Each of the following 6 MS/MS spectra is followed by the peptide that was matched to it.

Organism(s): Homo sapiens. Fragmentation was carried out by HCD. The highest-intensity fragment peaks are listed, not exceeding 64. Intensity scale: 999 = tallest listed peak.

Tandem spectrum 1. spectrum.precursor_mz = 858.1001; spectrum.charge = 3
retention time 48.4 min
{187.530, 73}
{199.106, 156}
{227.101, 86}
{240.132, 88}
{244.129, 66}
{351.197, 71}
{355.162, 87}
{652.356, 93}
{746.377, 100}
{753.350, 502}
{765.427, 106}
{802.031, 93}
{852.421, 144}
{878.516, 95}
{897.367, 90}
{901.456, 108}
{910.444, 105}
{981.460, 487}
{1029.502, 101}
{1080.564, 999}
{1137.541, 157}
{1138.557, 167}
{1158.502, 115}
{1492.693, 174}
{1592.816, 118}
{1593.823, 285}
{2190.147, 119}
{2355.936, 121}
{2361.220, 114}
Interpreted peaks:
* 199.106 = PE-CO internal
* 227.101 = PE internal
* 355.162 = PEQ internal
* 652.356 = b6
* 746.377 = b14 2+
* 753.350 = y6
* 765.427 = b7
* 852.421 = y7
* 878.516 = b8
* 901.456 = b17-NH3 2+
* 981.460 = y8
* 1080.564 = b10
* 1137.541 = y10
Ranking: {"RQGPVNLLSDPEQGVEVTGQYER picked at isotope +1": "highly likely"}
Calculated mass: 2570.2725 Da
Organism: Homo sapiens

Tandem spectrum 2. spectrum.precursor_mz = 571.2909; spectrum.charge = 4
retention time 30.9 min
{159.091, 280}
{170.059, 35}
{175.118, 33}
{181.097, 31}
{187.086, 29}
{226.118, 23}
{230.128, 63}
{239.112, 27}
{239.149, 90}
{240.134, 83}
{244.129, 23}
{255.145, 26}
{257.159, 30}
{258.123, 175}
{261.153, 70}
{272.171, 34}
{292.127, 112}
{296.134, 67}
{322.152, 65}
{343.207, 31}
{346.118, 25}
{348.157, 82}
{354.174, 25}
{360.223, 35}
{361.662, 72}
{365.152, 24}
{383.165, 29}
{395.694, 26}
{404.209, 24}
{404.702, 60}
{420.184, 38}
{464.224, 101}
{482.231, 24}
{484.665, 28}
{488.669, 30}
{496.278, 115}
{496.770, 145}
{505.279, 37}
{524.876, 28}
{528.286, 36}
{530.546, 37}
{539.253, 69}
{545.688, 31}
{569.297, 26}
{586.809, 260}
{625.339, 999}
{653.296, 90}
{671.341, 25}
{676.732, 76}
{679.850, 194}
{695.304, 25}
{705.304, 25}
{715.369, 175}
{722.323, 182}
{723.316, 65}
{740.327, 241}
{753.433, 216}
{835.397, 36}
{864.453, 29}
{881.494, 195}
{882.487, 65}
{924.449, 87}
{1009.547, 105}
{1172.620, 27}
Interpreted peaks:
* 159.091 = Imm-W
* 175.118 = y1
* 230.128 = AW-CO internal
* 255.145 = y2-NH3
* 257.159 = QK internal
* 258.123 = AW internal
* 272.171 = y2
* 292.127 = YQ internal
* 343.207 = y3
* 354.174 = PGQA internal
* 420.184 = YQQ internal
* 496.770 = y9-NH3 2+
* 505.279 = y9 2+
* 528.286 = y5
* 569.297 = y14 3+
* 586.809 = y10 2+
* 625.339 = y6
* 671.341 = y11-NH3 2+
* 679.850 = y11 2+
* 715.369 = y12 2+
* 753.433 = y7
* 881.494 = y8
* 1009.547 = y9
* 1172.620 = y10
Ranking: {"SQSVSSYLAWYQQKPGQAPR picked at isotope +1": "highly likely"}
Calculated mass: 2280.1287 Da

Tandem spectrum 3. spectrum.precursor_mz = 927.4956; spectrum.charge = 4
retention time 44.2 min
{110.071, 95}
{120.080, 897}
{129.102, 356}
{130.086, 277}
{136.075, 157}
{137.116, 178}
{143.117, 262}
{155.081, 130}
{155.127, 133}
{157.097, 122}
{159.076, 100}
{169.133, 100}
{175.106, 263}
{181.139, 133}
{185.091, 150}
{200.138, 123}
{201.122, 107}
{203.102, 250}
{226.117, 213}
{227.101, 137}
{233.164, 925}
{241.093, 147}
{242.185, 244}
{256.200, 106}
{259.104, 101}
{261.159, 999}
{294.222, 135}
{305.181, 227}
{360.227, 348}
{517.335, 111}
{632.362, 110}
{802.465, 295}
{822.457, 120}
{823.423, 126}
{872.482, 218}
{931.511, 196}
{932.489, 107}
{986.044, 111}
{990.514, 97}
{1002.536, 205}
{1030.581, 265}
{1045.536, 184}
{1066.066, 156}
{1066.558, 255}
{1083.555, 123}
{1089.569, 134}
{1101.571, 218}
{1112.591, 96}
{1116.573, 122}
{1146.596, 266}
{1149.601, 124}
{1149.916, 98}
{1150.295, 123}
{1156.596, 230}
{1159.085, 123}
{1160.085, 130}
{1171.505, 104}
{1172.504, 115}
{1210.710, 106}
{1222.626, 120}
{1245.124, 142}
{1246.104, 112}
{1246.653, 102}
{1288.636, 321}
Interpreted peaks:
* 110.071 = Imm-H
* 120.080 = Imm-F
* 129.102 = y1-H2O
* 130.086 = y1-NH3
* 155.081 = GP internal
* 157.097 = VG internal
* 159.076 = SA internal
* 200.138 = y2-H2O
* 201.122 = y2-NH3
* 226.117 = PQ internal
* 233.164 = a2
* 261.159 = b2
* 305.181 = y3
* 360.227 = b3
* 517.335 = y5
* 632.362 = y6
* 802.465 = y8
* 931.511 = y9
* 1002.536 = y10
* 1089.569 = y11
* 1101.571 = b31 3+
* 1146.596 = y12
* 1222.626 = b22-NH3 2+
Ranking: {"LFVVNPQEVHELIPHPDQLGPTVGSAEGLDLVSAK picked at isotope +1": "highly likely"}
Calculated mass: 3704.9414 Da
Organism: Homo sapiens

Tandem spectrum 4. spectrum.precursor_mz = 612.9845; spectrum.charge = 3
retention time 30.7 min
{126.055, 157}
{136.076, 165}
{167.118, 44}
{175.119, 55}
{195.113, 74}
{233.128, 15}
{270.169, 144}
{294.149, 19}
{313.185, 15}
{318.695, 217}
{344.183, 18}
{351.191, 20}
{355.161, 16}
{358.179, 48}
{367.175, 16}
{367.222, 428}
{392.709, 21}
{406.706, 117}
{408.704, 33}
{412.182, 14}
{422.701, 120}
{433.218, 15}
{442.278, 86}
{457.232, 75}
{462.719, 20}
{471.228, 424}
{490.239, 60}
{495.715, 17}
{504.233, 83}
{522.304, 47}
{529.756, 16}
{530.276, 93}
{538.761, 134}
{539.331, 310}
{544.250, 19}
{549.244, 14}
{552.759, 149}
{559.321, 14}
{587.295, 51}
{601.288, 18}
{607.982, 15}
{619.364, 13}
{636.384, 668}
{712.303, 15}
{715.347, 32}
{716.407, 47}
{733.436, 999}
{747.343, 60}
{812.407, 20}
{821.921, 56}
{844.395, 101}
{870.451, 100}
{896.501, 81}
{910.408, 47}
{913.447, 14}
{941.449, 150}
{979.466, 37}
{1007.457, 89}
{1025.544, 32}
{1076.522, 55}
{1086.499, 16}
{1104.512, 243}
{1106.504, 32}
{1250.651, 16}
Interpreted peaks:
* 136.076 = Imm-Y
* 167.118 = a2
* 175.119 = y1
* 195.113 = b2
* 270.169 = y5 2+
* 294.149 = b6 2+
* 318.695 = y6 2+
* 355.161 = PQE internal
* 358.179 = YPP internal
* 367.222 = y7 2+
* 406.706 = b8 2+
* 412.182 = GPQE internal
* 433.218 = PPTH internal
* 442.278 = y4
* 462.719 = b9-NH3 2+
* 471.228 = b9 2+
* 490.239 = PPTHG internal
* 522.304 = y5-NH3
* 530.276 = b5
* 539.331 = y5
* 544.250 = b10-NH3 2+
* 552.759 = b10 2+
* 559.321 = PPPPAV internal
* 587.295 = b6
* 601.288 = b11 2+
* 636.384 = y6
* 716.407 = y7-NH3
* 733.436 = y7
* 812.407 = b8
* 821.921 = y15 2+
* 870.451 = y16 2+
* 896.501 = y8
* 941.449 = b9
* 1025.544 = y9
* 1076.522 = a10
* 1086.499 = b10-H2O
* 1104.512 = b10
* 1250.651 = y11
Ranking: {"PPPTHGPQEYPPPPAVR": "almost certain"}
Calculated mass: 1835.9319 Da
Organism: Homo sapiens

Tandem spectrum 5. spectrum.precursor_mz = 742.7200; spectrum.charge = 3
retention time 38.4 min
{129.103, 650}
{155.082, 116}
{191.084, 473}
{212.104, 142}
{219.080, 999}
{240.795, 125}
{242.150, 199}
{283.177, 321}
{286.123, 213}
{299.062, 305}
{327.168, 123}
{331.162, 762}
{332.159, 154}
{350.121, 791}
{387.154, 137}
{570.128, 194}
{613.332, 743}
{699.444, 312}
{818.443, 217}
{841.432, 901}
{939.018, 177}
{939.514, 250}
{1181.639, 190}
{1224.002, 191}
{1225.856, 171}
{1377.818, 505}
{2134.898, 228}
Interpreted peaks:
* 155.082 = b2-CH4SO
* 191.084 = a2
* 212.104 = PN internal
* 219.080 = b2
* 242.150 = LQ internal
* 283.177 = PGK internal
* 286.123 = b3-CH4SO
* 331.162 = y3
* 350.121 = b3
* 387.154 = QEE internal
* 613.332 = y6
* 818.443 = y15 2+
* 841.432 = y8
* 939.018 = y17 2+
* 939.514 = y17 2+ isotope
Ranking: {"M(ox)AMLQEEPVIVKPMPGKPNT": "highly likely"}
Calculated mass: 2225.1258 Da
Organism: Homo sapiens

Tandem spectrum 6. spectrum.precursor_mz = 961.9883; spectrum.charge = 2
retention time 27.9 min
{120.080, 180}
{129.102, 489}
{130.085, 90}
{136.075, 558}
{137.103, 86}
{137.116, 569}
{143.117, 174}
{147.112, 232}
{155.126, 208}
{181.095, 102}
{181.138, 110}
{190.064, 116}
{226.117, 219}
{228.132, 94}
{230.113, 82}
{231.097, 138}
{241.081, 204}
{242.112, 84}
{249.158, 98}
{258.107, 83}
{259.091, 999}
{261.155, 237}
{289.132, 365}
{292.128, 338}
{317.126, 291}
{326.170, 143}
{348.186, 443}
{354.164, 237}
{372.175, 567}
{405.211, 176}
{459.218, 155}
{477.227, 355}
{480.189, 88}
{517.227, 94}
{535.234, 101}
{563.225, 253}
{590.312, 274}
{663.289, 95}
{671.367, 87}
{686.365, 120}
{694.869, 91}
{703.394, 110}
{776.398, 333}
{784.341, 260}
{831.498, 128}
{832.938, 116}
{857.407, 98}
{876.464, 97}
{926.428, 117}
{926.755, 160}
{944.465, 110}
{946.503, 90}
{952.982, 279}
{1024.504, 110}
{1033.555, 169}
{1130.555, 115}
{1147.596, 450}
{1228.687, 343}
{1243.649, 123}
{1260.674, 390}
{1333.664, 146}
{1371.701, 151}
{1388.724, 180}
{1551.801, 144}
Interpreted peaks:
* 129.102 = y1-H2O
* 130.085 = y1-NH3
* 136.075 = Imm-Y
* 147.112 = y1
* 228.132 = LN internal
* 231.097 = a2
* 241.081 = b2-H2O
* 259.091 = b2
* 261.155 = y2
* 292.128 = YQ internal
* 348.186 = y3
* 354.164 = b3-H2O
* 372.175 = b3
* 405.211 = IYQ internal
* 459.218 = y4-H2O
* 477.227 = y4
* 517.227 = b4-H2O
* 535.234 = b4
* 590.312 = y5
* 663.289 = b5
* 686.365 = y6-NH3
* 694.869 = y12 2+
* 703.394 = y6
* 776.398 = b6
* 831.498 = y7
* 832.938 = y14 2+
* 946.503 = y8
* 952.982 = precursor-H2O 2+
* 1033.555 = y9
* 1130.555 = y10-NH3
* 1147.596 = y10
* 1243.649 = y11-NH3
* 1260.674 = y11
* 1333.664 = b11
* 1371.701 = y12-NH3
* 1388.724 = y12
* 1551.801 = y13
Ranking: {"EEIYQLNSDKIIESNK": "almost certain"}
Calculated mass: 1921.9633 Da
Organism: Homo sapiens